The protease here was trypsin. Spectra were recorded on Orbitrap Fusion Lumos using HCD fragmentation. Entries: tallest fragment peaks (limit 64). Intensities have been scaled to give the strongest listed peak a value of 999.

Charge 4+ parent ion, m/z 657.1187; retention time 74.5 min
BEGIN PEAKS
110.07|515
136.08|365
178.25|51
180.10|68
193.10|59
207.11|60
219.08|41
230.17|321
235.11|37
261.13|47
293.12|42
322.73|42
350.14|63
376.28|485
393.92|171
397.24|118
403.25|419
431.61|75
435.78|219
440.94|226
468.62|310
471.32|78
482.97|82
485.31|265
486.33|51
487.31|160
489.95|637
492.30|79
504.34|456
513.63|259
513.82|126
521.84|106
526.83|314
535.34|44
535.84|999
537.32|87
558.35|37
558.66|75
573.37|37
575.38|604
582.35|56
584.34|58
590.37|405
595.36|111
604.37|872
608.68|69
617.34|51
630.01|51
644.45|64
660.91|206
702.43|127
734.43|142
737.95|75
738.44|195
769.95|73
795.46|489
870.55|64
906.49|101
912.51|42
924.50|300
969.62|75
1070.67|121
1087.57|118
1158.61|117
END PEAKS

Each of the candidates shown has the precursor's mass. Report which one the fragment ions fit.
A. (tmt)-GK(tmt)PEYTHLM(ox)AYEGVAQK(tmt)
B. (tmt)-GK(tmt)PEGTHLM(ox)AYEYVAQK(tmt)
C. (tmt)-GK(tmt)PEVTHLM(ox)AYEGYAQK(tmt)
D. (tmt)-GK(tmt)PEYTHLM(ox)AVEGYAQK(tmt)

C. The number of matched b and y ions is 7 for A, 7 for B, 25 for C and 11 for D.

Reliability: 0.99
Marked peaks: y1+ (376.28); y2+ (504.34); y3+ (575.38); y4+ (738.44); y5+ (795.46); y6+ (924.50); y7+ (1087.57); y8+ (1158.61); b2+ (644.45); b2++ (322.73); b4+ (870.55); b4++ (435.78); b5+ (969.62); b5++ (485.31); b6+ (1070.67); b6++ (535.84); b7++ (604.37); b7+++ (403.25); b8++ (660.91); b8+++ (440.94); b9++ (734.43); b9+++ (489.95); b10++ (769.95); b10+++ (513.63); b13+++ (630.01); y2-H2O+ (486.33); y2-NH3+ (487.31); y3-NH3+ (558.35); y6-H2O+ (906.49); b6-H2O++ (526.83); b7-H2O++ (595.36); int AY-CO (207.11); int M(ox)A (219.08); int AY (235.11); int LM(ox) (261.13); int YE (293.12); int YEG (350.14); Imm-H (110.07); Imm-Y (136.08); cleaved tag (230.17)